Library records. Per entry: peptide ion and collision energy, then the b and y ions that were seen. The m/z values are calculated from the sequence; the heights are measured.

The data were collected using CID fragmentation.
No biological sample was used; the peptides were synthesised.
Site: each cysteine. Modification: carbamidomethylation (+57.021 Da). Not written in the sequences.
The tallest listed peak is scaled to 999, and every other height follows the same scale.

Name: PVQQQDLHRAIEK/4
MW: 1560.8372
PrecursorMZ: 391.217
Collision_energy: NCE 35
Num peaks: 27
147.11 50 y1+
197.13 110 b2+
251.82 40 y6+++
276.16 20 y2+
289.51 599 y7+++
308.69 90 y5++
325.19 110 b3+
327.85 40 y8+++
368.20 80 b9+++
370.54 50 y9+++
377.22 460 y6++
413.23 30 y10+++
429.57 20 b11+++
433.76 370 y7++
453.25 130 b4+
455.91 220 y11+++
460.28 30 y4+
472.58 220 b12+++
473.74 120 b8++
488.94 230 y12+++
491.28 999 y8++
551.79 50 b9++
555.31 170 y9++
581.30 10 b5+
619.34 70 y10++
683.37 20 y11++
696.33 110 b6+

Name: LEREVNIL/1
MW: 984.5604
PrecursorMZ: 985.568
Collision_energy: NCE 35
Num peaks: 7
399.24 90 b3+
528.28 130 b4+
627.35 70 b5+
741.39 380 b6+
743.44 959 y6+
854.47 330 b7+
872.48 999 y7+

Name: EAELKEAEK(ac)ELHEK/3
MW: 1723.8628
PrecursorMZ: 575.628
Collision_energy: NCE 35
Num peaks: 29
201.09 50 b2+
263.65 60 y4++
276.16 280 y2+
328.17 40 y5++
330.13 40 b3+
413.21 969 y3+
443.21 30 b4+
450.72 20 b8++
477.75 140 y7++
513.27 260 y8++
526.30 480 y4+
535.77 30 b9++
577.79 60 y9++
600.29 20 b10++
641.84 699 y10++
655.34 579 y5+
656.84 90 b11++
698.38 879 y11++
700.35 40 b6+
725.36 170 b12++
762.90 999 y12++
771.39 30 b7+
789.89 500 b13++
798.42 140 y13++
825.45 290 y6+
900.43 110 b8+
954.49 50 y7+
1154.57 20 y9+
1199.58 10 b10+